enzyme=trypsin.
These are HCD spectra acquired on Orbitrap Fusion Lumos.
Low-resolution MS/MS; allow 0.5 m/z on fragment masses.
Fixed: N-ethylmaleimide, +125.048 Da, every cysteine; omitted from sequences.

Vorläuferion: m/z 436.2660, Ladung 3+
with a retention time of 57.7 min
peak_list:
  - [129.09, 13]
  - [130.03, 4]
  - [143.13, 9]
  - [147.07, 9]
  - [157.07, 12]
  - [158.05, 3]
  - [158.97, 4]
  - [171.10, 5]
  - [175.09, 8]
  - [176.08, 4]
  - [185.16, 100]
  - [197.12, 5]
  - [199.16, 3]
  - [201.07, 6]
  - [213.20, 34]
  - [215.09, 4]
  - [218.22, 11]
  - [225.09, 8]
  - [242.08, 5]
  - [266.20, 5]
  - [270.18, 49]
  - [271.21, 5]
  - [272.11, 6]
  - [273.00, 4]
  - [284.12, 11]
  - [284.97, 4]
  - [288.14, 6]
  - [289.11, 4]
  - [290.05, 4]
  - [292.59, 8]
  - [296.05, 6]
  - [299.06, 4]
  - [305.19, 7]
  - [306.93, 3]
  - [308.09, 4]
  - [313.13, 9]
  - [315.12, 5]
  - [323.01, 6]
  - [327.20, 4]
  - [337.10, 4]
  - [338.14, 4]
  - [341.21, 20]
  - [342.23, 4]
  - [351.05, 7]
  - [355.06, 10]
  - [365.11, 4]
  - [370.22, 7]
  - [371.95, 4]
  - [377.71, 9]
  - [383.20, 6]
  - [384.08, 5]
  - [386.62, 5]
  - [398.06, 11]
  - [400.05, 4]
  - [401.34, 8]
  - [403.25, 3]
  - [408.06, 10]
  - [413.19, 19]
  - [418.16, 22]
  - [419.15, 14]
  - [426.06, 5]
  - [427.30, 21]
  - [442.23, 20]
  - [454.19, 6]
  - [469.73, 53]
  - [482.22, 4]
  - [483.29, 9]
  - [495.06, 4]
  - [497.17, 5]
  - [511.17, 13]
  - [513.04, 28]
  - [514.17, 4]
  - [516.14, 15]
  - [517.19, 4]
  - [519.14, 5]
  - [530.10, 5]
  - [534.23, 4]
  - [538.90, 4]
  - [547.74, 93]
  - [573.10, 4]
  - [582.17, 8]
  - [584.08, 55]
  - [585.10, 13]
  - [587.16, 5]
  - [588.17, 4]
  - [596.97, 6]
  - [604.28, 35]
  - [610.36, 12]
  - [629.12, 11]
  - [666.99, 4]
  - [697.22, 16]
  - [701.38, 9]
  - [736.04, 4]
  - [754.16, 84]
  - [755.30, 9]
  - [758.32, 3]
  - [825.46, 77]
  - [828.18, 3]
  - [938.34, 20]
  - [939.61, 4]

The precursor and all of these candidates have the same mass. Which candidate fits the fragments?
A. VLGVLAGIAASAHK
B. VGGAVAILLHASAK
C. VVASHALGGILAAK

Candidate A. b and y ions that find a matching peak: 21 for A, 10 for B and 10 for C.

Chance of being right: 99%
Fragment ions: y1-H2O 129.09, y1 147.07, a2 185.16, b2 213.20, b3 270.18, y2 284.12, y3 355.06, y8^2 377.71, b9^2 398.06, y9^2 413.19, y4 442.23, y10^2 469.73, b5 482.22, y5 513.04, y5 M+1 514.17, y12^2 547.74, y6 584.08, y6 M+1 585.10, y13^2 604.28, b7 610.36, y7 697.22, y8 754.16, y8 M+1 755.30, y9 825.46, y10 938.34